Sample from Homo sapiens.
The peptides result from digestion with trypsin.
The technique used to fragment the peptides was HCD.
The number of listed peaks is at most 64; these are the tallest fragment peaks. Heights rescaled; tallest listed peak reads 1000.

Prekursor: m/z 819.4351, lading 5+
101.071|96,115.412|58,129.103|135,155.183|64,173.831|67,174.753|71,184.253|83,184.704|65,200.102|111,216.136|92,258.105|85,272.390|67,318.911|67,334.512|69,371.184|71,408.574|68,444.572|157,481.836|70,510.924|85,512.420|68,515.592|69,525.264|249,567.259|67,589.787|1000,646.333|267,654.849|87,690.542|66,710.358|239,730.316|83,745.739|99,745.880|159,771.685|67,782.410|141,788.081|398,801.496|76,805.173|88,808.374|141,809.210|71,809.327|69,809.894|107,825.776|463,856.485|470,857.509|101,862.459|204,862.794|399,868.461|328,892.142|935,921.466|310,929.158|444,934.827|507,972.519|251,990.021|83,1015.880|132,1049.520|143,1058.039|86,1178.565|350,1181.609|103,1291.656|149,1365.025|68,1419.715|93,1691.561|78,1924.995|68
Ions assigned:
101.071 immonium Q
200.102 int. QA
216.136 int. SK
525.264 b8 2+
589.787 b9 2+
646.333 b10 2+
710.358 b11 2+
745.880 b12 2+
788.081 y21 3+
808.374 b6
825.776 y22 3+
856.485 y8
862.459 y16-NH3 2+
868.461 y23 3+
892.142 y24 3+
921.466 b7
934.827 y25 3+
972.519 y26 3+
1049.520 b8
1178.565 b9
1181.609 y21 2+
1291.656 b10
1419.715 b11
Match: (ac)-KLHEEEIQELQAQIQEQHVQIDVDVSKPDLTAALR
P(correct): 90%
Backbone bonds with an ion: 10 of 34 | Species: Homo sapiens